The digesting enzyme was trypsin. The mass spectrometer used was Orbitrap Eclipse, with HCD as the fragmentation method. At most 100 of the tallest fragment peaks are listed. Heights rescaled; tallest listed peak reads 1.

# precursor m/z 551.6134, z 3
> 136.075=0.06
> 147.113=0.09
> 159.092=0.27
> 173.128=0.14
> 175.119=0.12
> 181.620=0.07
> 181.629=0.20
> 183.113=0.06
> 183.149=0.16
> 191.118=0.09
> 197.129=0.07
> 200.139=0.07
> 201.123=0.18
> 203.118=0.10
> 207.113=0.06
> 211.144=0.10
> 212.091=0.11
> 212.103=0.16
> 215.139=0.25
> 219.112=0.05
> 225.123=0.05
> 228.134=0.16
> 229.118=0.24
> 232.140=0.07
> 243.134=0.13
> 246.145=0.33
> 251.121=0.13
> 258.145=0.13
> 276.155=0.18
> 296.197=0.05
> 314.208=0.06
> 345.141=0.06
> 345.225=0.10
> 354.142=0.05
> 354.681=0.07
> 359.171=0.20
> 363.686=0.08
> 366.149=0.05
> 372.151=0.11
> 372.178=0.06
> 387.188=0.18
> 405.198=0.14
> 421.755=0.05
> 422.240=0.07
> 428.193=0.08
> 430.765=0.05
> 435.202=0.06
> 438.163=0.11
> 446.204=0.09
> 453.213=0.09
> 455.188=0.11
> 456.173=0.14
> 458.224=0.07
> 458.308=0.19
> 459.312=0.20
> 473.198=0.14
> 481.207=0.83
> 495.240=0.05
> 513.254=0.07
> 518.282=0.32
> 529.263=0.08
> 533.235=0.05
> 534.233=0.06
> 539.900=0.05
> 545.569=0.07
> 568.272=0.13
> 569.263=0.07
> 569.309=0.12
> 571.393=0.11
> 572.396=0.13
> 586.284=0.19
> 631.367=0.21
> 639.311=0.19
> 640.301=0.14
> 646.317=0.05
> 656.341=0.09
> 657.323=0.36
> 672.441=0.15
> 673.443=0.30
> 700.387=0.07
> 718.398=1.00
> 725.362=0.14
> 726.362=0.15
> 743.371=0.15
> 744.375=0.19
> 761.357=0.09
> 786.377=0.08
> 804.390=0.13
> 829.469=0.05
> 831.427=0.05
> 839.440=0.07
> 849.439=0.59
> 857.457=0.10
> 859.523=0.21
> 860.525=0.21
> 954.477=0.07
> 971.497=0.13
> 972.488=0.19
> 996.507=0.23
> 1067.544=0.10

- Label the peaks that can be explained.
  y1 at 147.113; y2-H2O at 258.145; y2 at 276.155; int(SLL-H2O) at 296.197; int(SLL) at 314.208; int(GADT) at 345.141; b4-H2O at 354.142; int(FMS) at 366.149; b4 at 372.151; int(LEE) at 372.178; y3-H2O at 387.188; y3 at 405.198; b5-H2O at 455.188; b5-NH3 at 456.173; b5 at 473.198; y4 at 518.282; b6-H2O at 568.272; b6 at 586.284; y5 at 631.367; b7-H2O at 639.311; b7 at 657.323; y6-H2O at 700.387; y6 at 718.398; y13-H2O++ at 725.362; b8-H2O at 786.377; b8 at 804.390; y7-H2O at 831.427; y7 at 849.439; y8 at 996.507; y9 at 1067.544

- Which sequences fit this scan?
  QGADTLAFMSLLEEK
Confidence in the match: very strong, 99%
Competing matches: n/a
Probably mixed in: ELWTILLGR/2 at m/z 550.83, with y1 at 175.119; y2 at 232.140; b2 at 243.134; y3 at 345.225; y4 at 458.308; y5 at 571.393; y6 at 672.441